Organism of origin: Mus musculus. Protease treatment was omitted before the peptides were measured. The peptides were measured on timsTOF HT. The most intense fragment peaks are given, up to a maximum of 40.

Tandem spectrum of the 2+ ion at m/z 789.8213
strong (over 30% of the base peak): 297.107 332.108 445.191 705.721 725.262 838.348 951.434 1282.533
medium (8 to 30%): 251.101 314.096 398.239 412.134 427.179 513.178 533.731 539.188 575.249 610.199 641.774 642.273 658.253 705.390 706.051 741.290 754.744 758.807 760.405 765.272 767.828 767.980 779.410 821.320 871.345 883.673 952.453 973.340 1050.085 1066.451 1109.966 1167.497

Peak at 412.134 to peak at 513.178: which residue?
Peak-to-peak difference 101.044; matches threonine (T), residue mass 101.048.

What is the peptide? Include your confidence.
GNDDHWIIDTDYD
Confidence: 0.99
Other possibilities: none

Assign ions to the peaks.
838.348,b7
951.434,b8
297.107,y2
725.262,b6
1282.533,b11
332.108,internal DTD
445.191,internal IDTD
539.188,b5
533.731,b9 2+
314.096,internal DTD-H2O
412.134,y3
741.290,y6
1167.497,b10
575.249,b10-H2O 2+
513.178,y4
821.320,b7-NH3
641.774,b11 2+
1066.451,b9
610.199,y5-H2O